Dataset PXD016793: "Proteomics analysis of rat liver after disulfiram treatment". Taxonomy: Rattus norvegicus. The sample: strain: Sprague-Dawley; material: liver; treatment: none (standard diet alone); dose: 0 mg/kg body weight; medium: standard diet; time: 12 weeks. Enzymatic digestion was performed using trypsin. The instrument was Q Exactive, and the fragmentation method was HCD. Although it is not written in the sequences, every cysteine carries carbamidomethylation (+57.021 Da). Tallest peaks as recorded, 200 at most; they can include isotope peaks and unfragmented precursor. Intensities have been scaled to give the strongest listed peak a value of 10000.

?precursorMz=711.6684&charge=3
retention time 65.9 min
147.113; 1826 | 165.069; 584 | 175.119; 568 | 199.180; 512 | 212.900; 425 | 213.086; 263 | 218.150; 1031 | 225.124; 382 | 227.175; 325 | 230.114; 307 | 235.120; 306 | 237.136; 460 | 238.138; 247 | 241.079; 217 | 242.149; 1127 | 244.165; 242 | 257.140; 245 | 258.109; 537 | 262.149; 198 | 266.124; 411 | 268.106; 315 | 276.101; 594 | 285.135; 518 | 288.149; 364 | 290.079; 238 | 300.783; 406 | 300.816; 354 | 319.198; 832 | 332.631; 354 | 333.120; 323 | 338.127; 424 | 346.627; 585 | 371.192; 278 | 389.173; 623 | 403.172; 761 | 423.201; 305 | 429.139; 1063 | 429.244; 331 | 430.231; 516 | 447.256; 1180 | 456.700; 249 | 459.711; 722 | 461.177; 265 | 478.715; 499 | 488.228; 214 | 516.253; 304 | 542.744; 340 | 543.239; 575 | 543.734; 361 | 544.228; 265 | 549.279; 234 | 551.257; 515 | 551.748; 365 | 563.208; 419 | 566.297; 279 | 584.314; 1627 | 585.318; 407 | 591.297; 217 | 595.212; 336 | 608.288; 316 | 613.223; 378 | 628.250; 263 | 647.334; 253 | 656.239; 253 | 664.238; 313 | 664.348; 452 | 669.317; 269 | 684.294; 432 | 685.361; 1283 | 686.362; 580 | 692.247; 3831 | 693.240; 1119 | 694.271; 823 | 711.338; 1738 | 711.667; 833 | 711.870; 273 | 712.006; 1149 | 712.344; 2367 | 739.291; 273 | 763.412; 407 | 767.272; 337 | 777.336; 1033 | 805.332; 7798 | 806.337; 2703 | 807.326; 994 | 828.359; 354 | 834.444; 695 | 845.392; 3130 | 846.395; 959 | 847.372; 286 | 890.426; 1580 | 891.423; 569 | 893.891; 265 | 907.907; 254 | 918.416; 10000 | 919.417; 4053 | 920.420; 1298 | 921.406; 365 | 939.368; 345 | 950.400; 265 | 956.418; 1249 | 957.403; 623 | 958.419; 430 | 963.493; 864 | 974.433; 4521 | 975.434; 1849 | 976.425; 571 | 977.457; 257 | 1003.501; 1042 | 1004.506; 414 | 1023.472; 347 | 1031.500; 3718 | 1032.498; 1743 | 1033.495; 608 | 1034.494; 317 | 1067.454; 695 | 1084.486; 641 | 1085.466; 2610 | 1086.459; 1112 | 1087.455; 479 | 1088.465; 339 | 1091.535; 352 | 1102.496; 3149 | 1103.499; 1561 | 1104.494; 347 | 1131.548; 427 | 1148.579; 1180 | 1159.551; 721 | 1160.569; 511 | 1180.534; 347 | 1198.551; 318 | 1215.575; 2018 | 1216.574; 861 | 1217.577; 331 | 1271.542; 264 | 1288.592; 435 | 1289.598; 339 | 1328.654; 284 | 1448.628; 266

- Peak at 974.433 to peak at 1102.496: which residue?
  The gap equals 128.063 and corresponds to glutamine (Q), which has a residue mass of 128.059.

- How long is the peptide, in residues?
  17 residues.

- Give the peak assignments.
  - y(1) +K, 147.113
- y(2) +A, 218.150
- y(3) +T, 319.198
- y(4) +Q, 447.256
- y(5) +H, 584.314
- y(6) +T, 685.361
- y(7) +C, 845.392
- y(7)²⁺, 423.201
- y(8) +E, 974.433
- y(9) +Q, 1102.496
- y(9)²⁺, 551.748
- y(10) +L, 1215.575
- y(10)²⁺, 608.288
- y(11) +L, 1328.654
- b(2) +MR, 288.149
- b(3) +D, 403.172
- b(4) +C, 563.208
- b(5) +E, 692.247
- b(5)²⁺, 346.627
- b(6) +L, 805.332
- b(7) +L, 918.416
- b(7)²⁺, 459.711
- b(8) +L, 1031.500
- b(8)²⁺, 516.253
- b(9) +Q, 1159.551
- b(10) +E, 1288.592
- b(11) +C, 1448.628
- b(14)²⁺ +THQ, 907.907
- b(15)²⁺ +T, 958.419
- y(4)-H2O, 429.244
- y(4)-NH3, 430.231
- y(5)-H2O, 566.297
- y(7)-NH3, 828.359
- y(8)-H2O, 956.418
- y(8)-NH3, 957.403
- y(8)-H2O²⁺, 478.715
- y(9)-H2O, 1084.486
- y(9)-NH3, 1085.466
- y(9)-H2O²⁺, 542.744
- y(9)-NH3²⁺, 543.239
- y(10)-NH3, 1198.551
- a(6), 777.336
- a(7), 890.426
- a(8), 1003.501
- p³⁺, 711.667
- internal LL-CO, 199.180
- internal LL, 227.175
- internal QT, 230.114
- internal LQ, 242.149
- internal QE, 258.109
- internal HQ, 266.124
- internal CE, 290.079
- internal LQE, 371.192
- y(5) M+1, 585.318
- y(6) M+1, 686.362
- p³⁺ M+1, 712.006
- p³⁺ M+2, 712.344
- b(6) M+1, 806.337
- y(7) M+1, 846.395
- a(7) M+1, 891.423
- b(7) M+1, 919.417
- b(7) M+2, 920.420
- y(8) M+1, 975.434
- a(8) M+1, 1004.506
- b(8) M+1, 1032.498
- b(8) M+2, 1033.495
- b(8) M+3, 1034.494
- y(9) M+1, 1103.499
- y(9) M+2, 1104.494
- y(10) M+1, 1216.574
- y(10) M+2, 1217.577
- b(10) M+1, 1289.598

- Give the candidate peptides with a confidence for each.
  MRDCELLLQECTHQTAK
Posterior probability: 0.99
Close rivals: n/a